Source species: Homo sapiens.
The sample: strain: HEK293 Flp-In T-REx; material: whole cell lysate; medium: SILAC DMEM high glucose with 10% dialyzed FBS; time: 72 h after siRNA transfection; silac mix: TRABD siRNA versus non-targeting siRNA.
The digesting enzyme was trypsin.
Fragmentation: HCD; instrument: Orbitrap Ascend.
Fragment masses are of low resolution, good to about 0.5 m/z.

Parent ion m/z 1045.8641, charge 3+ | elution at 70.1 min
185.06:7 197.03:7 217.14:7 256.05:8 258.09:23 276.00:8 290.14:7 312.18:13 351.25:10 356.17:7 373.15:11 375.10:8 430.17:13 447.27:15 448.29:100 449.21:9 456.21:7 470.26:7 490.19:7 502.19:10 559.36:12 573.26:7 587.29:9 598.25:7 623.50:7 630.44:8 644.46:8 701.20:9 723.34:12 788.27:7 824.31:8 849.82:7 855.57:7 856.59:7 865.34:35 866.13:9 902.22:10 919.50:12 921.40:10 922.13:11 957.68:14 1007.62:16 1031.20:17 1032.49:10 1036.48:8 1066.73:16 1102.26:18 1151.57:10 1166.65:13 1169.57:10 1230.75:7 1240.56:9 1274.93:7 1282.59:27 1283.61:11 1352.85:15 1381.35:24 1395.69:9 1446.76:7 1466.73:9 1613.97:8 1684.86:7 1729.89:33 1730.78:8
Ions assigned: 351.25 (y3 +PVK[Label:13C(6)15N(2)]) | 448.29 (y4 +P) | 1007.62 (y9) | 1446.76 (y13) | 1729.89 (y16 +PVS) | 865.34 (y16 2+) | 922.13 (y17 2+ +L) | 957.68 (y18 2+ +A) | 1031.20 (y19 2+ +F) | 1066.73 (y20 2+ +A) | 1102.26 (y21 2+ +A) | 1166.65 (y22 2+ +E) | 1230.75 (y23 2+ +Q) | 1352.85 (y25 2+ +PF) | 902.22 (y25 3+) | 1381.35 (y26 2+ +G) | 921.40 (y26 3+) | 276.00 (b3 +GSM) | 375.10 (b4 +V) | 430.17 (y4-H2O) | 1240.56 (y11-H2O) | 856.59 (y16-H2O 2+) | 258.09 (b3-H2O) | 449.21 (y4 isotope) | 1730.78 (y16 isotope)
Assignment: GSMVGPFQEAAFALPVSGMDK[Label:13C(6)15N(2)]PVFTDPPVK[Label:13C(6)15N(2)], probability 0.99
Modifications: a heavy SILAC label on K21 and a heavy SILAC label on K30
Formula: C131[13C]12H219N29[15N]4O41S2
Monoisotopic mass: 3134.5792 Da
Explained intensity: 55%
Backbone bonds with an ion: 15 of 29
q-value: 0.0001
Protein match: Peptidyl-prolyl cis-trans isomerase NIMA-interacting 4 (PIN4, Q9Y237)
Position in protein: 88-117
Taxon: Homo sapiens
Neutral mass: 3134.570 Da
Order not shown by the fragments: G1-M3, P6-F7, P15-S17, G18-K21, P22-D26, P28-K30